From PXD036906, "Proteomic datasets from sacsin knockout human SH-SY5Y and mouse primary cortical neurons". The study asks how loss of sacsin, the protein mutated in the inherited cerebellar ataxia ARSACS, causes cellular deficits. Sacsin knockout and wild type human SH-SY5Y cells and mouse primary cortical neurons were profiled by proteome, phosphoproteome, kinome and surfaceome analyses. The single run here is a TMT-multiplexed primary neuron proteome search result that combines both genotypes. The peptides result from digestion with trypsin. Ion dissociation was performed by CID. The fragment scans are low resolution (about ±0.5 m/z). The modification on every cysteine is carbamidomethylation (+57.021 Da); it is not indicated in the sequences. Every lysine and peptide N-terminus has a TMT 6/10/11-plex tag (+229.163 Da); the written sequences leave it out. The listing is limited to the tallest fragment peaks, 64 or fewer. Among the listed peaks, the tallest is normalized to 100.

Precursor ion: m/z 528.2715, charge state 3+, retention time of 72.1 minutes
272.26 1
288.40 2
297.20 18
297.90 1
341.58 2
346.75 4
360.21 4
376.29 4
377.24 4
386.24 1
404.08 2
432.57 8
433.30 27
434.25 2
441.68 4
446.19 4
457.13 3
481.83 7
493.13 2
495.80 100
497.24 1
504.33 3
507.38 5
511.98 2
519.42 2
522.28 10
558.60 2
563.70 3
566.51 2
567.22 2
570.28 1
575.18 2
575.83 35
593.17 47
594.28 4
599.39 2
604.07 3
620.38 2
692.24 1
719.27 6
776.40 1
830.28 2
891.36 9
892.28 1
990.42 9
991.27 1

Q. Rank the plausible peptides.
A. EHWAEMLANPR
Estimated probability: 95%

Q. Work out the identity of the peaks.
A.
457.13	y4
441.68	b5^2+
507.38	b6^2+
563.70	b7^2+
599.39	b8^2+
522.28	p-H2O^3+

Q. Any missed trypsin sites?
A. Missed cleavages: none.

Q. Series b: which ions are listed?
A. b5, b6, b7 and b8.